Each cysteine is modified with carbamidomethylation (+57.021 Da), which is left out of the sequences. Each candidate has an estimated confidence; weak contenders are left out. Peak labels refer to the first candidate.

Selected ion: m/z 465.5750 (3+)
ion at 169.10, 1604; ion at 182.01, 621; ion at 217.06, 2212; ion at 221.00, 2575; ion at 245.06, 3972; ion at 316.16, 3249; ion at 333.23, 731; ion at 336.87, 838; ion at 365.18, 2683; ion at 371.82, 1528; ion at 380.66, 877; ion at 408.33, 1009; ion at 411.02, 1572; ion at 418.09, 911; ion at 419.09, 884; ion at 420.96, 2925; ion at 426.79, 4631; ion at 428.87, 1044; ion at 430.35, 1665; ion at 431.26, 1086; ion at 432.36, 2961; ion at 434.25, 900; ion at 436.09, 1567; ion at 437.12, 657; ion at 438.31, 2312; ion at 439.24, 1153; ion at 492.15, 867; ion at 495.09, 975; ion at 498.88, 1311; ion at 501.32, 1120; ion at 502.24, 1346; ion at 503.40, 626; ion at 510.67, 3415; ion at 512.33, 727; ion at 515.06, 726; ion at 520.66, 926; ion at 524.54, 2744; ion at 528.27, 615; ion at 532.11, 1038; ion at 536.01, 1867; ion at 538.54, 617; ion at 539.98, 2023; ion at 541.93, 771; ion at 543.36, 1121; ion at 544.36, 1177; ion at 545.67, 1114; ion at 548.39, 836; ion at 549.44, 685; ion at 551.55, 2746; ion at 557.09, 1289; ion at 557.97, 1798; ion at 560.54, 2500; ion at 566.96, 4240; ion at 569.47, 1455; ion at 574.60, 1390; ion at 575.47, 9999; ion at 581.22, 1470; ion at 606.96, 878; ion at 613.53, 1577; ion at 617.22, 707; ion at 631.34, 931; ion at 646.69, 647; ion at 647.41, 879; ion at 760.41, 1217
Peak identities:
| m/z | ion |
|---|---|
| 245.06 | b2-H2O |
| 333.23 | y3 |
| 432.36 | y4 |
| 510.67 | y9(2+) |
| 532.11 | b9(2+) |
| 566.96 | y10(2+) |
| 617.22 | b5 |
| 647.41 | y6 |
Interpretation: DM[Oxidation]IKIMSQVRAS [95%]
Modifications: oxidation on M2
Monoisotopic mass: 1393.7058 Da
Error: -1.9 ppm
Intensity explained: 17%
Cleavages seen: 6 of 11
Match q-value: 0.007
Protein match: Homoserine dehydrogenase (hom6, O94671)
Taxon: Schizosaccharomyces pombe
Observed mass: 1393.703 Da
Order not fixed by the main ion series: D1-M2, K4-I5, S7-Q8, R10-S12

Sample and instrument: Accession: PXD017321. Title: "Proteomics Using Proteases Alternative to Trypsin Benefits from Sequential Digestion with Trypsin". Sample source (organism): Schizosaccharomyces pombe OY26. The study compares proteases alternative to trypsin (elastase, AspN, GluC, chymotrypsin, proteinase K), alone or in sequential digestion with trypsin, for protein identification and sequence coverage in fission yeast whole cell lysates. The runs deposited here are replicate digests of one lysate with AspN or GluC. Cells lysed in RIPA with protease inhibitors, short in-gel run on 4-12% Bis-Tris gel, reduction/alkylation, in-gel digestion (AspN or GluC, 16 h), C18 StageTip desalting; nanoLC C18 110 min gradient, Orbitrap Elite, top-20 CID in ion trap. The sample: strain: oy26; material: whole cell lysate; extract: in-gel digest with AspN. Proteins were digested with Asp-N. Instrument = LTQ Orbitrap Elite; fragmentation = CID. Fragments were measured at unit resolution, so match them within 0.5 m/z.